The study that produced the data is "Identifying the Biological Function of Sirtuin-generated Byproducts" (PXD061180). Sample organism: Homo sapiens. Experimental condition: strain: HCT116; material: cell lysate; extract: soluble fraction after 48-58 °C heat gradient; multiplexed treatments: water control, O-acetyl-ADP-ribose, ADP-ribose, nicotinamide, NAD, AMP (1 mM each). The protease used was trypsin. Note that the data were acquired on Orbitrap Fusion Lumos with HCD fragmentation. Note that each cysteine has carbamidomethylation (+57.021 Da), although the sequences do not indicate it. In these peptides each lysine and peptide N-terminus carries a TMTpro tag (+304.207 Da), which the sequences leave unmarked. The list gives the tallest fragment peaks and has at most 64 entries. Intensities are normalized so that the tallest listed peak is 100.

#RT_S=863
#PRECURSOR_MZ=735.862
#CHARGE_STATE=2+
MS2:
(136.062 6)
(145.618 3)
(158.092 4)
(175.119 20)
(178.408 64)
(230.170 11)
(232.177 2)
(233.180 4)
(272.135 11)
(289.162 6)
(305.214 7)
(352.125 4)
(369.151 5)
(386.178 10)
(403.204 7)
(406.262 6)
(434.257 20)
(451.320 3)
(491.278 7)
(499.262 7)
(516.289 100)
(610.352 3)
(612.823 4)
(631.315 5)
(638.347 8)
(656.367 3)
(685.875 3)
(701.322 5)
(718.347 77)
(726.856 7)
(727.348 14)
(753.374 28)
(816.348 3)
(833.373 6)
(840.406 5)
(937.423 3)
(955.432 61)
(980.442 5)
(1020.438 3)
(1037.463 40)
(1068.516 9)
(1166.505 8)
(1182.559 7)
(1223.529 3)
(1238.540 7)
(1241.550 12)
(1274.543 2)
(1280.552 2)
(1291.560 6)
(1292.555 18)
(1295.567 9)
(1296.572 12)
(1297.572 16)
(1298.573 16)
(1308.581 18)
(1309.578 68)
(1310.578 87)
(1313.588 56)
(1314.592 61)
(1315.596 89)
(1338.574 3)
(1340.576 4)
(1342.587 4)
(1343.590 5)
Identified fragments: y1-17 = 158.092, y1 = 175.119, y2-17 = 272.135, y2 = 289.162, cleaved tag = 305.214, y3-17 = 386.178, y3 = 403.204, a1 = 406.262, b1 = 434.257, b2 = 491.278, y4-17 = 499.262, y4 = 516.289, a3 = 610.352, y5 = 631.315, b3 = 638.347, y6-17 = 701.322, y6 = 718.347, parent-18^2+ = 726.856, parent-17^2+ = 727.348, b4 = 753.374, y7-17 = 816.348, y7 = 833.373, b5 = 840.406, b6-18 = 937.423, b6 = 955.432, y8 = 980.442, y9-17 = 1020.438, y9 = 1037.463, b7 = 1068.516, b8 = 1182.559
Likeliest peptide: EGFDSDINNR - very high
PTMs: only the fixed ones
Calculated monoisotopic mass: 1469.7071 Da
Bonds covered: 9 of 9
Protein match: Elongator complex protein 5 (ELP5, Q8TE02)
Location: 54-63